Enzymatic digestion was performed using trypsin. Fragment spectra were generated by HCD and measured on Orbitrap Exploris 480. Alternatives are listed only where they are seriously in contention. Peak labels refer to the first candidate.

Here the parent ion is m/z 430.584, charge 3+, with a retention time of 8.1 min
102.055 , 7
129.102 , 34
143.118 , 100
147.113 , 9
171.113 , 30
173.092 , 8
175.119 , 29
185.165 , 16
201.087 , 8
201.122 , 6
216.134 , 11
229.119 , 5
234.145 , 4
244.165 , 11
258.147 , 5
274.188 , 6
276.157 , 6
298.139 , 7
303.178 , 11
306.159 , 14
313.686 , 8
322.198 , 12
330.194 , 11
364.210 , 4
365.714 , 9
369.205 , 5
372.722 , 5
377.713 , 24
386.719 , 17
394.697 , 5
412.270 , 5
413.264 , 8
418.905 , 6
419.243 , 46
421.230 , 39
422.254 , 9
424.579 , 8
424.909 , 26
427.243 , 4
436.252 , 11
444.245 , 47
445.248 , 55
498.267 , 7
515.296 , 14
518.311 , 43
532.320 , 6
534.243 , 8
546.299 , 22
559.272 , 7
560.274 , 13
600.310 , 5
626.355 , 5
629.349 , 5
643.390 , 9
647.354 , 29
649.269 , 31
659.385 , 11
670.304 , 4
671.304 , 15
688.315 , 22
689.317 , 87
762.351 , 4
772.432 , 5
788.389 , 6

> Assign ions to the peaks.
175.119: y1 +R | 306.159: y2 +M | 419.243: y3 +L | 518.311: y4 +V | 647.354: y5 +E | 515.296: b4 | 258.147: b4++ | 643.390: b5 +K | 322.198: b5++ | 772.432: b6 +E | 386.719: b6++ | 436.252: b7++ +V | 629.349: y5-H2O | 498.267: b4-NH3 | 626.355: b5-NH3 | 313.686: b5-NH3++ | 377.713: b6-H2O++ | 424.579: precursor-H2O+++ | 424.909: precursor-NH3+++ | 102.055: imm(E)

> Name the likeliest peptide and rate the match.
KRTEKEVLMR
Chance of being right: 99%

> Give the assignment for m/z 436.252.
The identity of the m/z 436.252 peak is b7++: the first 7 residues (KRTEKEV), charge 2+.

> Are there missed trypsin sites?
Yes, 3; the enzyme did not cut after K1, R2 and K5.

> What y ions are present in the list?
y1, y2, y3, y4 and y5.